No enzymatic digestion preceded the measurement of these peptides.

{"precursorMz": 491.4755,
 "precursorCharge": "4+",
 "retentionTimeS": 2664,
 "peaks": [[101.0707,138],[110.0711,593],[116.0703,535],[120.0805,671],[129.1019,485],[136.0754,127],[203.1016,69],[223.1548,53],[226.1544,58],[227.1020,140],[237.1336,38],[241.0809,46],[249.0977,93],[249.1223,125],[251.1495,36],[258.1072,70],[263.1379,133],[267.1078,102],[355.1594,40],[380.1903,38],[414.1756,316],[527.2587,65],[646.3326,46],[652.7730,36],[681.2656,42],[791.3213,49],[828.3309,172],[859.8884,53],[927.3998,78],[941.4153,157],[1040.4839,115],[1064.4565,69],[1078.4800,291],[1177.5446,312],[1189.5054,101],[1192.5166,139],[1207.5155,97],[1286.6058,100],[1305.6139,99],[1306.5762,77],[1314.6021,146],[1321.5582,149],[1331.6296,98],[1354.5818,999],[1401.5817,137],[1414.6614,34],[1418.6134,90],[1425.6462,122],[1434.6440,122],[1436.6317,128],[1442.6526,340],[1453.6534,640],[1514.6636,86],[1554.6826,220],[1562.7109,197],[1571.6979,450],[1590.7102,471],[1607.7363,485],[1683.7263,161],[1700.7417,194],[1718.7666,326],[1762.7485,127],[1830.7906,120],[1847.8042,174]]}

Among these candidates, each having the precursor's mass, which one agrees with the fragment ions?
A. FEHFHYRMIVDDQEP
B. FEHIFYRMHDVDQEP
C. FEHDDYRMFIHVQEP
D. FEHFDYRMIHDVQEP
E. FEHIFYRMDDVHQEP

Candidate E.

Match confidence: confident
Interpreted peaks:
y1	116.0703
y11	1436.6317
b3	414.1756
b4	527.2587
b10	1354.5818
b11	1453.6534
b12	1590.7102
b13	1718.7666
b13 2+	859.8884
b14	1847.8042
y2-H2O	227.1020
y3-H2O	355.1594
y11-H2O	1418.6134
b14-NH3	1830.7906
a2	249.1223
a12	1562.7109
HI-CO internal	223.1548
VH internal	237.1336
EH-H2O internal	249.0977
HI internal	251.1495
QE internal	258.1072
EH internal	267.1078
EHI internal	380.1903
immonium Q	101.0707
immonium H	110.0711
immonium F	120.0805
immonium Y	136.0754